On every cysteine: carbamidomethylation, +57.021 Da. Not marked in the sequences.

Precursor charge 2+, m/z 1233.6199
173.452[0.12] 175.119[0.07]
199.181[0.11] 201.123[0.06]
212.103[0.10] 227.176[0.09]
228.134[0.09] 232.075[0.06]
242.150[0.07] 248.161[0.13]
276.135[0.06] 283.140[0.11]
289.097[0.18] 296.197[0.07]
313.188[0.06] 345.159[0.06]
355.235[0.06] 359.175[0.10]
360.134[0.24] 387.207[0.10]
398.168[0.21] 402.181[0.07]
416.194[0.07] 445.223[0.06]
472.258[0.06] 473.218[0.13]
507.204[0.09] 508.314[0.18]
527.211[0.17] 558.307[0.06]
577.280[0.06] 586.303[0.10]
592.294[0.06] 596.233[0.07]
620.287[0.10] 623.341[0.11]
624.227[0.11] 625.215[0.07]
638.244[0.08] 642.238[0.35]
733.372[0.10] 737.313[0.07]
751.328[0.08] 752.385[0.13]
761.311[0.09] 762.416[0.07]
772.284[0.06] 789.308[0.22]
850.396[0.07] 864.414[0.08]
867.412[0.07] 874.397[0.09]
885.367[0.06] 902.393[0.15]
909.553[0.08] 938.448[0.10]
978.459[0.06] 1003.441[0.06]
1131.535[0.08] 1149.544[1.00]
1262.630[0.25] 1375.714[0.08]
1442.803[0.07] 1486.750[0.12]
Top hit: ILCAGAFMVQLLPNADEDFITK
Estimated probability: 99%
Also possible: none in contention
Modified residues: only the fixed ones; Calculated mass: 2465.2335 Da; Precursor error: -3.3 ppm; Explained intensity: 62%; Cleavages seen: 14 of 21; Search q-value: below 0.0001; Precursor neutral mass: 2465.225 Da; Stretches of unproven order: A4-A6, V9-Q10, P13-N14, F19-I20, T21-K22
Marked peaks:
- 248.161: y2 +TK
- 508.314: y4 +FI
- 623.341: y5 +D
- 752.385: y6 +E
- 867.412: y7 +D
- 938.448: y8 +A
- 1149.544: y10 +PN
- 1262.630: y11 +L
- 1375.714: y12 +L
- 227.176: b2 +IL
- 387.207: b3 +C
- 586.303: b6 +AGA
- 733.372: b7 +F
- 864.414: b8 +M
- 1131.535: y10-18
- 1486.750: y13-17
- 199.181: a2
- 558.307: a6
- 276.135: int GAF
- 283.140: int PNA
- 289.097: int CAG
- 345.159: int LCA
- 355.235: int QLL
- 359.175: int MVQ
- 360.134: int CAGA
- 398.168: int PNAD
- 402.181: int LCAG
- 472.258: int MVQL
- 527.211: int PNADE
- 642.238: int PNADED

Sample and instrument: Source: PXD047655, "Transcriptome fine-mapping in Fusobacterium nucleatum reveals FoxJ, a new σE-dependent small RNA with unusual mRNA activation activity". This one is from Fusobacterium nucleatum subsp. nucleatum ATCC 23726. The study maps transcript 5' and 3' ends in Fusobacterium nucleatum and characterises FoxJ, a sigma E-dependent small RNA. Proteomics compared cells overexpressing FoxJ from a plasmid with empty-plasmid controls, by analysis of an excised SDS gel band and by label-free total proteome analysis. Conditions of this sample: strain: ATCC 23726; material: cells; genome: NZ_CP028109.1. Protein cleavage by trypsin. Note that the data were acquired on Orbitrap Fusion with HCD fragmentation.